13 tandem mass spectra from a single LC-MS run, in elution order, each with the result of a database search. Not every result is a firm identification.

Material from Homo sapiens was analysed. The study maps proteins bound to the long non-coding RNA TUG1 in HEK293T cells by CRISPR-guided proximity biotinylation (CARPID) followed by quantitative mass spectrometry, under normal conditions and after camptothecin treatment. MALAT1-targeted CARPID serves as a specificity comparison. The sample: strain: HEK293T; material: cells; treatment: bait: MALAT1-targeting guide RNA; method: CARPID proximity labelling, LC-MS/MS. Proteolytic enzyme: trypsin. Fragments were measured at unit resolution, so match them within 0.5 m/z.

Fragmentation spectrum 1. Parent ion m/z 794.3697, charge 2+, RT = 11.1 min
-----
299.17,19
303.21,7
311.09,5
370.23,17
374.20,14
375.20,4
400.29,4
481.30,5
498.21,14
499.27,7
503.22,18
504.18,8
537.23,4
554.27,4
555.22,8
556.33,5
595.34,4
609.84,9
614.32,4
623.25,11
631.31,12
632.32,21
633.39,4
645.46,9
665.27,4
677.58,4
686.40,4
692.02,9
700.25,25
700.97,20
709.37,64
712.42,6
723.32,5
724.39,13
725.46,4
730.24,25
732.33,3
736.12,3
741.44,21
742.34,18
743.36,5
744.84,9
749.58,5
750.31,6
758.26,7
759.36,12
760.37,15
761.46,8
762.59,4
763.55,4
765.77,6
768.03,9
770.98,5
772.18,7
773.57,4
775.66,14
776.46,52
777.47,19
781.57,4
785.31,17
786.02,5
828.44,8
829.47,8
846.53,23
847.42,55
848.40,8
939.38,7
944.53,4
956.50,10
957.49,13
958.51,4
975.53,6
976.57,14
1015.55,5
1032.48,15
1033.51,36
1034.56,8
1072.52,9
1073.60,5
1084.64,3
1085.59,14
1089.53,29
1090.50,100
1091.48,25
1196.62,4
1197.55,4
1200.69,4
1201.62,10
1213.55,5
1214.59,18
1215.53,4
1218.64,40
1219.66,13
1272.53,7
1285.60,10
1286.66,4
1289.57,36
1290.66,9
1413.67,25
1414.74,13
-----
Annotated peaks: 299.17 = b3; 303.21 = y2; 370.23 = b4; 374.20 = y3; 375.20 = y3 M+1; 481.30 = b5-NH3; 498.21 = b5; 503.22 = y4; 504.18 = y4 M+1; 555.22 = b6; 595.34 = b7-NH3; 609.84 = y11++; 614.32 = y5-NH3; 631.31 = y5; 645.46 = y12++; 709.37 = y13++; 723.32 = b8-H2O; 724.39 = b8-NH3; 725.46 = b8-NH3 M+1; 741.44 = b8; 760.37 = y6; 761.46 = y6 M+1; 785.31 = p-H2O++; 828.44 = b9; 829.47 = y7-H2O; 847.42 = y7; 848.40 = y7 M+1; 939.38 = b10-H2O; 957.49 = b10; 976.57 = y8; 1015.55 = y9-H2O; 1033.51 = y9; 1034.56 = y9 M+1; 1072.52 = y10-H2O; 1073.60 = y10-H2O M+1; 1085.59 = b11; 1090.50 = y10; 1091.48 = y10 M+1; 1196.62 = b12-H2O; 1197.55 = b12-NH3; 1214.59 = b12; 1215.53 = b12 M+1; 1218.64 = y11; 1219.66 = y11 M+1; 1272.53 = y12-NH3; 1285.60 = b13; 1286.66 = b13 M+1; 1289.57 = y12; 1290.66 = y12 M+1; 1413.67 = b14; 1414.74 = b14 M+1
Sequence: AVQAQGGESQ(+0.98)QEAQR
Estimated confidence: uncertain, 50%
Close rivals: AVQAQGGESQQ(+0.98)EAQR, uncertain, 45%

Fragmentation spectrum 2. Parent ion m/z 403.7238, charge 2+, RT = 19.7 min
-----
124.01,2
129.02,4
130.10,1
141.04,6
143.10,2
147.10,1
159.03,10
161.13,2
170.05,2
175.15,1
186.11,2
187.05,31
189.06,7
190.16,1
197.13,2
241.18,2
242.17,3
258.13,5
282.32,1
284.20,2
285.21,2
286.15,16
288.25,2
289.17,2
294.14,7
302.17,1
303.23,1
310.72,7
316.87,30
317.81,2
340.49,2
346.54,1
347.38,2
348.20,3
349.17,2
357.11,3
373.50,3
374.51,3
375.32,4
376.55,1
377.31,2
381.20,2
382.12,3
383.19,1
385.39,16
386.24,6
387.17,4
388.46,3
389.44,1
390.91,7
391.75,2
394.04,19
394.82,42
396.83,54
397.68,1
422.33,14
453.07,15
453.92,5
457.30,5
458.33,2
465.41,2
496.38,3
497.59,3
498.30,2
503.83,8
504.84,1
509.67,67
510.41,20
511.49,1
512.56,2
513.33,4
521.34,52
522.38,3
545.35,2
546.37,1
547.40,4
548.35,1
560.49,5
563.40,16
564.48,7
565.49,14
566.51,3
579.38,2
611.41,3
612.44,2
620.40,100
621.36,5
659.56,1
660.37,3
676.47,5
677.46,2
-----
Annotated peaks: 159.03 = a2; 187.05 = b2; 258.13 = a3; 286.15 = b3; 294.14 = y2; 385.39 = b4; 386.24 = b4 M+1; 394.82 = p-H2O++; 422.33 = y3; 513.33 = b5; 521.34 = y4; 522.38 = y4 M+1; 620.40 = y5; 621.36 = y5 M+1; 660.37 = b6
Sequence: GQ(+0.98)VVQFK
Estimated confidence: secure, 98%

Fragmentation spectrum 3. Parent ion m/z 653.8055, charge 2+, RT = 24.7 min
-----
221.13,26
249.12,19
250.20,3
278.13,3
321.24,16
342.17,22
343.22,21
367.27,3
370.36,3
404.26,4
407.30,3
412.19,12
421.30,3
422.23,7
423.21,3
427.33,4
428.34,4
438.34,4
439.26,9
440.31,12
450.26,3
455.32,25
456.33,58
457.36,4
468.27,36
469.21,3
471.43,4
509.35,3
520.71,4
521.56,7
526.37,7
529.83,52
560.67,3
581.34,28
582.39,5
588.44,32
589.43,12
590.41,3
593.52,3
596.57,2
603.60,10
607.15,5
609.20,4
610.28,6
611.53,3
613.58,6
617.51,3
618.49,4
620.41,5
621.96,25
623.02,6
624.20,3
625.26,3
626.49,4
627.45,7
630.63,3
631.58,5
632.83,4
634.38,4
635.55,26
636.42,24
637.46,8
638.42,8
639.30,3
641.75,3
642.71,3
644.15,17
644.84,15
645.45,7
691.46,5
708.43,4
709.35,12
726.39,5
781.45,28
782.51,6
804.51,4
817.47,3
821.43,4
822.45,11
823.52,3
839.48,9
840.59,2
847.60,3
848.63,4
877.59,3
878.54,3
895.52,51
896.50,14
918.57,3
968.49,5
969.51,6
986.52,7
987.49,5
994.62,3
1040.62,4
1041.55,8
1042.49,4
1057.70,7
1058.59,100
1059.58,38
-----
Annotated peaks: 221.13 = a2; 249.12 = b2; 321.24 = y3; 412.19 = b3; 439.26 = y8-H2O++; 450.26 = y4-H2O; 468.27 = y4; 469.21 = y4 M+1; 509.35 = b4-NH3; 526.37 = b4; 529.83 = y9++; 581.34 = y5; 582.39 = y5 M+1; 603.60 = y10++; 634.38 = y6-H2O; 644.84 = p-H2O++; 708.43 = b6-H2O; 709.35 = b6-NH3; 726.39 = b6; 781.45 = y7; 782.51 = y7 M+1; 821.43 = b7-H2O; 822.45 = b7-NH3; 823.52 = b7-NH3 M+1; 839.48 = b7; 840.59 = b7 M+1; 895.52 = y8; 896.50 = y8 M+1; 968.49 = b8-H2O; 969.51 = b8-NH3; 986.52 = b8; 987.49 = b8 M+1; 1040.62 = y9-H2O; 1041.55 = y9-NH3; 1042.49 = y9-NH3 M+1; 1058.59 = y9; 1059.58 = y9 M+1
Sequence: TFYNQ(+0.98)AIM(+15.99)SSK
Estimated confidence: secure, 98%

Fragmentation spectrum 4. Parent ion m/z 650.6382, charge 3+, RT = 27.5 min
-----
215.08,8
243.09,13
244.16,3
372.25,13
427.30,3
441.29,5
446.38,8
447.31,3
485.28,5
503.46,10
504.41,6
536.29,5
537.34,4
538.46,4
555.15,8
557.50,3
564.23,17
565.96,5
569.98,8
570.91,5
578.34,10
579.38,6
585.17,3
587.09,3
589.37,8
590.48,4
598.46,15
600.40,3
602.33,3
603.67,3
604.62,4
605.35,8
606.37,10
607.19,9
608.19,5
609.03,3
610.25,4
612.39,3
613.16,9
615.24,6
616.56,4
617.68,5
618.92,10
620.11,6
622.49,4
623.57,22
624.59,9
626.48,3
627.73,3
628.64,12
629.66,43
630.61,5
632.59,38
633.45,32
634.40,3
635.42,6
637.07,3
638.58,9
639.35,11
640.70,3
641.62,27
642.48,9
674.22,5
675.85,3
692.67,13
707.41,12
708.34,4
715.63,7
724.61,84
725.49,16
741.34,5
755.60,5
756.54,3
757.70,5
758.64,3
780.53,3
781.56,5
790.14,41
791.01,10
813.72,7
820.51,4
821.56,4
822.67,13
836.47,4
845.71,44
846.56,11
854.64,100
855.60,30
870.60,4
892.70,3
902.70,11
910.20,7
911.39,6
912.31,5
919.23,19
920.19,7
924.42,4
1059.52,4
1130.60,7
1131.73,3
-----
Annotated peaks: 243.09 = b2; 372.25 = b3; 441.29 = y3; 446.38 = y7++; 485.28 = b4-H2O; 578.34 = y4; 600.40 = b5; 623.57 = y10-H2O++; 632.59 = y10++; 707.41 = y5; 708.34 = y5 M+1; 724.61 = y12++; 790.14 = y13++; 820.51 = y6; 854.64 = y14++; 902.70 = b15++; 919.23 = y15++; 1059.52 = b9; 1130.60 = b10; 1131.73 = b10 M+1
Sequence: LEQ(+0.98)MPSKEDAIEHFM(+15.99)K
Estimated confidence: secure, 98%

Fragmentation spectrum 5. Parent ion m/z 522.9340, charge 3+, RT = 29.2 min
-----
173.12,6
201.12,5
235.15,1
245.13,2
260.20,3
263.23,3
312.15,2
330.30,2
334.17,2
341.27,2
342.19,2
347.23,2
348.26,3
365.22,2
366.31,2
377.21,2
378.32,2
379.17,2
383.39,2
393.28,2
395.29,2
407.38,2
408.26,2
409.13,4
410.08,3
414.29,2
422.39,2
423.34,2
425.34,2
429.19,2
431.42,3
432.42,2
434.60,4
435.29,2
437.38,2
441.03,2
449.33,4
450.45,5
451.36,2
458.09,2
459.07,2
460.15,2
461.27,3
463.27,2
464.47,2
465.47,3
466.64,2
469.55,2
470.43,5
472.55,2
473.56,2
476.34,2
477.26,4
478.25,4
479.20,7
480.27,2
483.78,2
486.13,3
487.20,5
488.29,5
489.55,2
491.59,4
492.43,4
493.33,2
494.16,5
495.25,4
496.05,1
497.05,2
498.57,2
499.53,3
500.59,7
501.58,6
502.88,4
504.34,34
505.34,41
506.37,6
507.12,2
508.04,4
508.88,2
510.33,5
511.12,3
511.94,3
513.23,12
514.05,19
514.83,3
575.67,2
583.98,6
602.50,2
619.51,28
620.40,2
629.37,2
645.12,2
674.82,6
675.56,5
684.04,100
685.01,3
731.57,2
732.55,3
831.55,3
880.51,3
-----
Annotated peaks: 173.12 = a2; 201.12 = b2; 330.30 = b3; 619.51 = y11++; 684.04 = y12++
Sequence: SLEAQVAHADQQ(+0.98)LR
Estimated confidence: favoured, 65%
Close rivals: SLEAQVAHADQ(+0.98)QLR, outside chance, 20%

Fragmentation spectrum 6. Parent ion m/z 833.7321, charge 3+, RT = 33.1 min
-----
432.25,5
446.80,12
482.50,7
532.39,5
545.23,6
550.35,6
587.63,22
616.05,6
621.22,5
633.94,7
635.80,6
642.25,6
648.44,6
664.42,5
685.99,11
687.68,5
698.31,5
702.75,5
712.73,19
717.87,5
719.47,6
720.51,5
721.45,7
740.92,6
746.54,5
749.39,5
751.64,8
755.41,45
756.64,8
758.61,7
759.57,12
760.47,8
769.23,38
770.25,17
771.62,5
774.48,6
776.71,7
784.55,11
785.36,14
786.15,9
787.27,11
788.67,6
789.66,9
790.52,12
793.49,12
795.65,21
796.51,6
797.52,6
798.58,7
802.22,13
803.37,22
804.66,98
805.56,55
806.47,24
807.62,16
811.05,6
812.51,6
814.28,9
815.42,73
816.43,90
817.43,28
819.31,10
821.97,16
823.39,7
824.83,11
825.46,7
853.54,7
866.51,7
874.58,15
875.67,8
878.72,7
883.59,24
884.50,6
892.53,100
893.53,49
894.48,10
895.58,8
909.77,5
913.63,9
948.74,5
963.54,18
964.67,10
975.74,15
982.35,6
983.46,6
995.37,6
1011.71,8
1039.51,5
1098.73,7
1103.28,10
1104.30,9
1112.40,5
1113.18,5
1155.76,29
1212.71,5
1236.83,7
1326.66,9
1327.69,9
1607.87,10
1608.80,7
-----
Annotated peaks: 446.80 = y8++; 532.39 = b5-H2O; 550.35 = b5; 587.63 = y11++; 616.05 = y12++; 648.44 = y6; 712.73 = b14++; 759.57 = y15++; 769.23 = b15++; 795.65 = y7 or b16-H2O++; 804.66 = b16++; 853.54 = b8; 874.58 = y8-H2O; 875.67 = y8-H2O M+1; 892.53 = y8; 893.53 = y8 M+1; 963.54 = y9; 964.67 = y9 M+1; 975.74 = y19++; 1155.76 = y11-H2O; 1326.66 = b13; 1327.69 = b13 M+1; 1607.87 = b16; 1608.80 = b16 M+1
Sequence: YLSSVSSQ(+0.98)ETQ(+0.98)GGPLAPM(+15.99)TGTIEK
Estimated confidence: probable, 85%

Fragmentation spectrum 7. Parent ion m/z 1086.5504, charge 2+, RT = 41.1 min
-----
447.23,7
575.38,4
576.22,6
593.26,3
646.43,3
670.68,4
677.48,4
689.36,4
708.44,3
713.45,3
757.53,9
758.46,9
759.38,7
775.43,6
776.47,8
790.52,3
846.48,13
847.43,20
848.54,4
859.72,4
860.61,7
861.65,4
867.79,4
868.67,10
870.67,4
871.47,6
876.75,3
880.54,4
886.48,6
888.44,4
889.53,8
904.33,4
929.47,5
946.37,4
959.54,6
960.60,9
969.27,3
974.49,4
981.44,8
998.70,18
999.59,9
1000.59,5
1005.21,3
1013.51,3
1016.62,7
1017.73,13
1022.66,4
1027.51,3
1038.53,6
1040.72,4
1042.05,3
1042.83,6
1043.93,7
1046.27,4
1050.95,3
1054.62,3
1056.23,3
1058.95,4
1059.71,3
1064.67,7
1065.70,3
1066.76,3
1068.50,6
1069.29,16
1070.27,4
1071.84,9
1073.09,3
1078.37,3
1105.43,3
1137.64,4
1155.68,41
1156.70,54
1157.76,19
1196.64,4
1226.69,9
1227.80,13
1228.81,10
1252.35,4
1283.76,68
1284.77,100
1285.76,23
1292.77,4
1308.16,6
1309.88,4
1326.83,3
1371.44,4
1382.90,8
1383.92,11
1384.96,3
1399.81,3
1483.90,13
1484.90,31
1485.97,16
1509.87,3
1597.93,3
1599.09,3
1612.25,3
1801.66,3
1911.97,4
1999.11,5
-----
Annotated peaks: 447.23 = y5; 576.22 = b5; 689.36 = b6; 790.52 = b7; 846.48 = y9; 871.47 = b8-H2O; 889.53 = b8; 929.47 = b9-NH3; 959.54 = y10; 1017.73 = b10; 1040.72 = y11-H2O; 1137.64 = y12-H2O; 1155.68 = y12; 1196.64 = b12-NH3; 1226.69 = y13; 1283.76 = y14; 1326.83 = b13; 1382.90 = y15; 1383.92 = b14; 1384.96 = b14 M+1; 1483.90 = y16; 1911.97 = y20
Sequence: IM(+15.99)DQ(+0.98)AITVGAPVIGLNDSGGAR
Estimated confidence: probable, 90%

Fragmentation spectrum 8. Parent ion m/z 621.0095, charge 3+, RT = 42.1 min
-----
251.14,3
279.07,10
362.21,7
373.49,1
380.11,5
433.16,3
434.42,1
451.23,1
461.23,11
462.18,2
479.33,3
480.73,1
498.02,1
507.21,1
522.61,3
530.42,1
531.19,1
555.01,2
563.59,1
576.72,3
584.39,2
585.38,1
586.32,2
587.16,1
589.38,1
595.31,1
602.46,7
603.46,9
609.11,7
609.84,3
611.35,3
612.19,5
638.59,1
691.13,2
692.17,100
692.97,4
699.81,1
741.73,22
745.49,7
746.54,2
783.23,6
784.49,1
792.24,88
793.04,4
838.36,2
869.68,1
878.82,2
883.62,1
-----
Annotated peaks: 251.14 = a2; 279.07 = b2; 362.21 = b3-H2O; 380.11 = b3; 461.23 = b4-H2O; 462.18 = b4-H2O M+1; 479.33 = b4; 692.17 = y13++; 741.73 = y14++; 745.49 = y7; 746.54 = y7 M+1; 792.24 = y15++
Sequence: DM(+31.99)TVPILVSKPPVFTGK
Estimated confidence: probable, 85%

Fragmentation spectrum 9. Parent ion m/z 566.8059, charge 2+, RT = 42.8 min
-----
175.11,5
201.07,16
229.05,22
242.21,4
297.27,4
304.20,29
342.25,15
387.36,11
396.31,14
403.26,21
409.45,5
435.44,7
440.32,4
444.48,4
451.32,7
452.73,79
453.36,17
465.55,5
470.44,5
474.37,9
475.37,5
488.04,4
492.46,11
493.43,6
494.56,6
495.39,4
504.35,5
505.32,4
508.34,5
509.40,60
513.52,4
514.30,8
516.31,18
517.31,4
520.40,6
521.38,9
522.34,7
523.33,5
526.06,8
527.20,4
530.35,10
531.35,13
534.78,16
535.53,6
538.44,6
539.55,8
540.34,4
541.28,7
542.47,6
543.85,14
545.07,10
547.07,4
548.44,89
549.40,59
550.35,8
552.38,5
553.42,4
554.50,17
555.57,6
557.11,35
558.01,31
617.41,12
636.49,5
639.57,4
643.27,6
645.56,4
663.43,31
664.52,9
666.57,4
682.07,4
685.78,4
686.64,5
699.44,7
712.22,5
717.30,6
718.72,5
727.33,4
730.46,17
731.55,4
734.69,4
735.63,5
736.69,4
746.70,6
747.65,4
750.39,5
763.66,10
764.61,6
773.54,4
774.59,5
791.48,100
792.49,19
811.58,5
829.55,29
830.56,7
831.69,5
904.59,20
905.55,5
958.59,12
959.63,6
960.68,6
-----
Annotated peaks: 175.11 = y1; 201.07 = a2; 229.05 = b2; 304.20 = y2; 342.25 = b3; 396.31 = y6++; 403.26 = y3; 452.73 = y7++; 470.44 = b4; 509.40 = y8++; 516.31 = y4; 517.31 = y4 M+1; 617.41 = b5; 663.43 = y5; 664.52 = y5 M+1; 730.46 = b6; 731.55 = b6 M+1; 791.48 = y6; 792.49 = y6 M+1; 811.58 = b7-H2O; 829.55 = b7; 830.56 = b7 M+1; 904.59 = y7; 905.55 = y7 M+1; 958.59 = b8; 959.63 = b8 M+1
Sequence: DLIQM(+15.99)LVQ(+0.98)R
Estimated confidence: secure, 99%

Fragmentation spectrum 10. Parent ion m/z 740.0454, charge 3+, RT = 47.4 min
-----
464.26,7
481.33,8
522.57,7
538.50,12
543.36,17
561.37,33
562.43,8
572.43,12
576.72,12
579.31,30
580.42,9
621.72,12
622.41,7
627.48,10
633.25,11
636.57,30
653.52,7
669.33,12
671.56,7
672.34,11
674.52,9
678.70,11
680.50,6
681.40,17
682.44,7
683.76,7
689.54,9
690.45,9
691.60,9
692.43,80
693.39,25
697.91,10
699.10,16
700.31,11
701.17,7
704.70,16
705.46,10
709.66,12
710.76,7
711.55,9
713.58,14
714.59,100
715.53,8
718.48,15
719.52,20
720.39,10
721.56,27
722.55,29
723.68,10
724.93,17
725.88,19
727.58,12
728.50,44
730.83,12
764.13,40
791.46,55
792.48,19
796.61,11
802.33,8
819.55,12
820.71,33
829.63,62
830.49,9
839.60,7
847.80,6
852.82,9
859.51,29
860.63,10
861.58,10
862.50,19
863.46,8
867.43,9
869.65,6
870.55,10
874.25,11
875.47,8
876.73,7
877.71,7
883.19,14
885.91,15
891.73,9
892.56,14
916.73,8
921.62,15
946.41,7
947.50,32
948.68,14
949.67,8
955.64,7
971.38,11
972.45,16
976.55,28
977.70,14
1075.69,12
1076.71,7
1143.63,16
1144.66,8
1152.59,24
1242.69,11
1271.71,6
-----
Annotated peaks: 464.26 = y4; 538.50 = y10++; 543.36 = b6-H2O; 561.37 = b6; 562.43 = b6 M+1; 572.43 = b11++; 579.31 = y5; 580.42 = y5 M+1; 636.57 = y12++; 672.34 = b7-H2O; 690.45 = b7; 692.43 = y6; 693.39 = y6 M+1; 714.59 = b14++; 764.13 = b15++; 791.46 = y7; 792.48 = y7 M+1; 820.71 = b16++; 829.63 = y15++; 862.50 = y8; 863.46 = y8 M+1; 885.91 = y16++; 921.62 = y17++; 947.50 = b9; 948.68 = b9 M+1; 976.55 = y9; 977.70 = y9 M+1; 1075.69 = y10; 1076.71 = y10 M+1; 1143.63 = b11; 1144.66 = b11 M+1; 1242.69 = b12; 1271.71 = y12
Sequence: ASAFALQ(+0.98)EQPVVNAVIDDTTK
Estimated confidence: probable, 90%
Close rivals: ASAFALQEQ(+0.98)PVVNAVIDDTTK, outside chance, 5%

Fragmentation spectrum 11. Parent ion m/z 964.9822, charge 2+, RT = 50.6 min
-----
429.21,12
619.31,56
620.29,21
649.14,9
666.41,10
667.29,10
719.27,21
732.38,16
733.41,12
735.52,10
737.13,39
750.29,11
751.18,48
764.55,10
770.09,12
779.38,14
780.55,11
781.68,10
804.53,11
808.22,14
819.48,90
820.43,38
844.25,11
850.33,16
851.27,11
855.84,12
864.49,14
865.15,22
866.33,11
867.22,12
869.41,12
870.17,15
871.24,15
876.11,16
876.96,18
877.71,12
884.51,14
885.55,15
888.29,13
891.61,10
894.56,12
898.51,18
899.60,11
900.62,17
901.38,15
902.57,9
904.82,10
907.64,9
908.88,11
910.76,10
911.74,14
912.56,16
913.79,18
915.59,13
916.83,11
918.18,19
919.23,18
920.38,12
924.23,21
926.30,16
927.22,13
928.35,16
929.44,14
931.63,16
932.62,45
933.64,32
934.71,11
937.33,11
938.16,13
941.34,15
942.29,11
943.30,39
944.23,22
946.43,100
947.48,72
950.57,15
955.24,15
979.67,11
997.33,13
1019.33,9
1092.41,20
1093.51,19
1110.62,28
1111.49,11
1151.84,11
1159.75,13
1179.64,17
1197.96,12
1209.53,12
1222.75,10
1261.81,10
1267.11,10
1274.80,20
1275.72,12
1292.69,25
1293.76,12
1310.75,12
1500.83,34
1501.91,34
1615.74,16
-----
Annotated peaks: 429.21 = b4; 619.31 = y5; 620.29 = y5 M+1; 732.38 = y6; 751.18 = y13++; 819.48 = y7; 820.43 = y7 M+1; 865.15 = y15++; 884.51 = b8; 915.59 = y16++ or y8-NH3; 932.62 = y8; 933.64 = y8 M+1; 1110.62 = b10; 1111.49 = b10 M+1; 1159.75 = y10; 1179.64 = b11-H2O; 1274.80 = y11; 1275.72 = y11 M+1; 1310.75 = b12; 1500.83 = y13; 1501.91 = y13 M+1; 1615.74 = y14
Sequence: VTIDPEN(+0.98)NLISIWNN(+0.98)GK
Estimated confidence: favoured, 70%
Close rivals: VTIDPEN(+0.98)NLISIWN(+0.98)NGK, outside chance, 20%; VTIDPENN(+0.98)LISIWNN(+0.98)GK, outside chance, 5%

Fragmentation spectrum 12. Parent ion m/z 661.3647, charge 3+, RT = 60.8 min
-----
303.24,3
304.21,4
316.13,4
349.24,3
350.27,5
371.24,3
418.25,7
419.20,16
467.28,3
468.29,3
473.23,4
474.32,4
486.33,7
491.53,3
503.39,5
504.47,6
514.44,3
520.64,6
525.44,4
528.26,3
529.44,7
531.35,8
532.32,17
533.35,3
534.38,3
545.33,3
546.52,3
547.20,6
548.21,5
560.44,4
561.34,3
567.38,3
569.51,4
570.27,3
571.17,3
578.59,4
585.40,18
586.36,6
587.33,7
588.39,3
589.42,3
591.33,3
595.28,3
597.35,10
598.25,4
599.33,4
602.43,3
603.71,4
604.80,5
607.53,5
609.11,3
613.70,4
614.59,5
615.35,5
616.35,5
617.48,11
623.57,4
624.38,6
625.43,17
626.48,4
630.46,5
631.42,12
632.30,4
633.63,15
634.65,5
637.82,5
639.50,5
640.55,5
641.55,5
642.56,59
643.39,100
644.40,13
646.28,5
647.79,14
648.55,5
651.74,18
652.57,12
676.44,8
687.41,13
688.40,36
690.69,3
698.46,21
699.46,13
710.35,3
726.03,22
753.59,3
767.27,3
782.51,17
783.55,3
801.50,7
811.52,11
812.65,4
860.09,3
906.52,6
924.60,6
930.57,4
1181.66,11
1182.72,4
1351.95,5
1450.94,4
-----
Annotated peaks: 304.21 = y2; 419.20 = y3; 468.29 = b5-H2O; 486.33 = b5; 532.32 = y4; 533.35 = y4 M+1; 585.40 = b6; 591.33 = b11++; 631.42 = y5; 632.30 = y5 M+1; 642.56 = y11++; 647.79 = b12++; 676.44 = b13++; 688.40 = y6; 698.46 = b7; 726.03 = b14++; 782.51 = b15++; 801.50 = y7; 811.52 = b8; 812.65 = b8 M+1; 924.60 = b9; 930.57 = y8; 1181.66 = b11; 1182.72 = b11 M+1; 1450.94 = b14
Sequence: AVDEAVILLQEIGVLDQ(+0.98)R
Estimated confidence: secure, 98%

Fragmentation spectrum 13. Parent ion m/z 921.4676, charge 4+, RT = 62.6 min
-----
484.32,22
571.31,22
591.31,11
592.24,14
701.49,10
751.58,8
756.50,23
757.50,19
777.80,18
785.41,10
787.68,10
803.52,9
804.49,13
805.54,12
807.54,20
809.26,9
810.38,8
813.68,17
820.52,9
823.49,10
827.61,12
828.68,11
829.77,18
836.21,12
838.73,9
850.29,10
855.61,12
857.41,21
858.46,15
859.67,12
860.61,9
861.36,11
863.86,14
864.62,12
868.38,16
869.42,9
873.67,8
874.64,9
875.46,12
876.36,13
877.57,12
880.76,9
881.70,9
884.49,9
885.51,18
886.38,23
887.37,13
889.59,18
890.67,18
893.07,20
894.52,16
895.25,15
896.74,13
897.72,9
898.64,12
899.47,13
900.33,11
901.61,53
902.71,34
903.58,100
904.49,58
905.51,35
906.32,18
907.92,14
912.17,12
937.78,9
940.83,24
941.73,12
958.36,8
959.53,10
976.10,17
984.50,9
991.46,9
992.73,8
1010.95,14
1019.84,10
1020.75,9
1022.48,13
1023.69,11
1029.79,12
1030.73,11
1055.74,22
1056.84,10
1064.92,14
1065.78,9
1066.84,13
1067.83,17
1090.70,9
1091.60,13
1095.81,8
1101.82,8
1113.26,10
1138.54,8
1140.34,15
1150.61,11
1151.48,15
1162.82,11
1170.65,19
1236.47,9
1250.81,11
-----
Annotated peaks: 484.32 = y4; 571.31 = y5; 756.50 = y7; 827.61 = y8; 868.38 = b9; 869.42 = b9 M+1; 901.61 = y19++; 958.36 = y9; 984.50 = b21++; 1029.79 = y22++ or y10; 1055.74 = b23++; 1250.81 = y27++
Sequence: AQAALQAVN(+0.98)SVQ(+0.98)SGNLALAASAAAVDAGMAMAGQSPVLR
Estimated confidence: outside chance, 15%
Close rivals: AQ(+0.98)AALQAVN(+0.98)SVQSGNLALAASAAAVDAGMAMAGQSPVLR, outside chance, 10%; AQ(+0.98)AALQ(+0.98)AVNSVQSGNLALAASAAAVDAGMAMAGQSPVLR, outside chance, 10%; AQAALQ(+0.98)AVN(+0.98)SVQSGNLALAASAAAVDAGMAMAGQSPVLR, outside chance, 10%